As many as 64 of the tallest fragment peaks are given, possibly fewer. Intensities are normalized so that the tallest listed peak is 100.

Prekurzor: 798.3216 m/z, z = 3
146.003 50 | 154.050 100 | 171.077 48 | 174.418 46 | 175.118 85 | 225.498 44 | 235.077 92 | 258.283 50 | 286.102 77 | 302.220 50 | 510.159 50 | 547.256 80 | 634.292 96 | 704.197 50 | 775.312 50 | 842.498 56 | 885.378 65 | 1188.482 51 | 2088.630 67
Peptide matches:
1) SM[Oxidation]DSYLNQSYGMDNHSGGGGGSR [fairly high]
Mods: oxidation on M2; Precursor mass error: -0.6 ppm; Explained intensity: 53%; Bond coverage: 6 of 22; Organism: Homo sapiens
Interpreted peaks:
634.292,y8
235.077,b2
175.118,y1
547.256,y7
286.102,b3-CH4SO
885.378,y10
1188.482,y13
775.312,y16-NH3++
171.077,b2-CH4SO

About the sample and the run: Species sampled: Homo sapiens. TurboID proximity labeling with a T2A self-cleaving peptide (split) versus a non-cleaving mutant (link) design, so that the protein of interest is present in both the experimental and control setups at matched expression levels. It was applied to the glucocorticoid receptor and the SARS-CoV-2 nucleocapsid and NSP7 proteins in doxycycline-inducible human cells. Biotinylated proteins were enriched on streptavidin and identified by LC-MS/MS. Proteins were digested with trypsin. MS used: Q Exactive HF. Fragments with a clear isotope pattern were recalculated as singly charged ions.